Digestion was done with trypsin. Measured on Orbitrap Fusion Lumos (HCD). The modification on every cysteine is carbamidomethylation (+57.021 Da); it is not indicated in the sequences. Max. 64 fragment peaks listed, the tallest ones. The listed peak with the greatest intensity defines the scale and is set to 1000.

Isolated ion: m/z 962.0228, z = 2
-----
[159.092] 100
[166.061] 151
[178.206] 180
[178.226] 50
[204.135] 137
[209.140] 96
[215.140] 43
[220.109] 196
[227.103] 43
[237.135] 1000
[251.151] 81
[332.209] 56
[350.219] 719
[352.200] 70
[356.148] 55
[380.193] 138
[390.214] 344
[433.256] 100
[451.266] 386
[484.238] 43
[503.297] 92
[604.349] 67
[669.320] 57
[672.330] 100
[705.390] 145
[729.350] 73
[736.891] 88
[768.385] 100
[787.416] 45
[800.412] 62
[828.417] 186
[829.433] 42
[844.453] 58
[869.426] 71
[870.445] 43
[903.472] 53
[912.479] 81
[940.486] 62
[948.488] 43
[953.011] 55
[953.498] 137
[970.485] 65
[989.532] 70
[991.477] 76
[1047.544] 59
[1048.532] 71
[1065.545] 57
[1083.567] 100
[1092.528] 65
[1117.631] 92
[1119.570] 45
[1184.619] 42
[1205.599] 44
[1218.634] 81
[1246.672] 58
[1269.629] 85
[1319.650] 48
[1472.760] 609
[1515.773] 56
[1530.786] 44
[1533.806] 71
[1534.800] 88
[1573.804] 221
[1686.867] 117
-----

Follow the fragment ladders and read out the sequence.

The precursor's neutral mass is 1922.031 Da, given m/z 962.0228 and charge 2+.

y series, read from the C-terminus, beginning at water plus a proton (19.018):
y2 204.135: +185.117 = a gap consistent with G + K
y3 390.214: +186.079 = W
y4 503.297: +113.083 = L/I
y5 604.349: +101.052 = T
y6 705.390: +101.041 = T
y ion 989.532: +284.142 = a gap consistent with F + H, or Q + R
y ion 1117.631: +128.099 = K
y ion 1246.672: +129.041 = E
y ion 1472.760: +226.088 = a gap consistent with E + P
y ion 1573.804: +101.044 = T
Gap between the last y ion and the whole peptide (MH+): 349.23 = a gap that this step does not resolve

b ladder (N-terminus first), start = proton (1.007):
b2 237.135: +236.128 = a gap consistent with H + V
b3 350.219: +113.084 = L/I
b4 451.266: +101.047 = T
b ion 1048.532: +597.266 = a gap that this step does not resolve
b ion 1119.570: +71.038 = A
b ion 1218.634: +99.064 = V
b ion 1533.806: +315.172 = a gap that this step does not resolve
Between the last b ion and the whole peptide (MH+ - H2O): 371.22 = a gap that this step does not resolve

Between the cleavages of b 1048.532 and y 989.532, by the precursor mass: 114.02 = N

Result: [236.128 Da]LT[226.088 Da]EKNAVTTLW[185.117 Da], incomplete where a mass is shown. L stands for leucine or isoleucine, which have the same mass.

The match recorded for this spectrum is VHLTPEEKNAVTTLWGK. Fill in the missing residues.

- VH: calculated 236.127, observed 236.128
- PE: calculated 226.095, observed 226.088
- GK: calculated 185.116, observed 185.117
Its calculated mass is 1922.026 Da, and the precursor gives 1922.031.

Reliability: 99%
Fragment ions: {"159.09": "imm. W", "204.14": "y2", "209.14": "a2", "215.14": "LT internal", "227.10": "PE internal", "237.14": "b2", "251.15": "HL internal", "332.21": "b3-H2O", "350.22": "b3", "390.21": "y3", "433.26": "b4-H2O", "451.27": "b4", "484.24": "PEEK internal", "503.30": "y4", "604.35": "y5", "669.32": "PEEKNA internal", "705.39": "y6", "736.89": "y13^2+", "787.42": "y14^2+", "903.47": "y16-H2O^2+", "912.48": "y16^2+", "953.01": "precursor-H2O^2+", "953.50": "precursor-NH3^2+", "989.53": "y9", "1048.53": "b9", "1117.63": "y10", "1119.57": "b10", "1218.63": "b11", "1246.67": "y11", "1472.76": "y13", "1533.81": "b14", "1534.80": "b14 13C", "1573.80": "y14"}